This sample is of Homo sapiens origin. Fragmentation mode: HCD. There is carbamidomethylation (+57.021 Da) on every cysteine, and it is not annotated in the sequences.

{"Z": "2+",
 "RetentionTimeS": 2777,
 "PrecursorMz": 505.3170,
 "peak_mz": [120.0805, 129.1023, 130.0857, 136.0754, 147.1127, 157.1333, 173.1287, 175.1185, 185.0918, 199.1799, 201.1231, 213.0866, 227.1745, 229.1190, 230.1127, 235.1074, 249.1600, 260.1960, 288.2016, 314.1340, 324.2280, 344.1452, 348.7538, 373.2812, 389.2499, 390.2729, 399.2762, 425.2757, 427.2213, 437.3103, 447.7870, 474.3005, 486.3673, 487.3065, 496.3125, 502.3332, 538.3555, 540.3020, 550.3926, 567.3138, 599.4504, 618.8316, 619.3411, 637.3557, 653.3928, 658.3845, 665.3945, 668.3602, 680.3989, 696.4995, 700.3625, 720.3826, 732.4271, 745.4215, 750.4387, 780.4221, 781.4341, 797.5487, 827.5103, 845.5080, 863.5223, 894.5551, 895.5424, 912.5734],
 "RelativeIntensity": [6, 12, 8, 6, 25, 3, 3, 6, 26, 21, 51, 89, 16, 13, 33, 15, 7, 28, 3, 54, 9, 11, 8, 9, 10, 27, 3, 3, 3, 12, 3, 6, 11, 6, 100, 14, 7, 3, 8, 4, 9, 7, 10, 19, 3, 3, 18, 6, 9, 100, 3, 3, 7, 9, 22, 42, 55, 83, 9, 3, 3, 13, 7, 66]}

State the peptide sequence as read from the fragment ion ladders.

Precursor m/z = 505.3170, charge = 2+, neutral mass = 1008.619 Da.

From the C-terminus, the y series, with water plus one proton (19.018) as its origin:
y1 147.1127: +128.0949 = K
y2 260.1960: +113.0833 = L/I
y3 373.2812: +113.0852 = L/I
y4 486.3673: +113.0861 = L/I
y5 599.4504: +113.0831 = L/I
y6 696.4995: +97.0491 = P
y7 797.5487: +101.0492 = T
y8 912.5734: +115.0247 = D
Between the last y ion and the whole peptide (MH+): 97.05 = P

Here is the b series, read from the N-terminus and starting from a proton (1.007):
b2 213.0866: +212.0793 = possibly D + P
b3 314.1340: +101.0474 = T
b? 637.3557: +323.2217 = an unresolved gap
b? 750.4387: +113.0830 = L/I
b? 863.5223: +113.0836 = L/I
Delta (MH+ - H2O - last b): 128.09 = K

The peptide comes out as PDTPILIIK, calculated mass 1008.622 Da. Note that the steps do not separate L from I.

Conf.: very high
Fragment annotation:
- 129.1023: y1-H2O
- 130.0857: y1-NH3
- 147.1127: y1
- 185.0918: a2
- 199.1799: int(IL-CO)
- 213.0866: b2
- 227.1745: int(IL)
- 260.1960: y2
- 314.1340: b3
- 324.2280: int(PIL)
- 348.7538: y6++
- 373.2812: y3
- 390.2729: y7-H2O++
- 399.2762: y7++
- 425.2757: int(TPIL)
- 427.2213: int(DTPI)
- 437.3103: int(PILI)
- 447.7870: y8-H2O++
- 486.3673: y4
- 496.3125: precursor-H2O++
- 550.3926: int(PILII)
- 599.4504: y5
- 619.3411: b6-H2O
- 637.3557: b6
- 696.4995: y6
- 732.4271: b7-H2O
- 750.4387: b7
- 797.5487: y7
- 845.5080: b8-H2O
- 863.5223: b8
- 894.5551: y8-H2O
- 895.5424: y8-NH3
- 912.5734: y8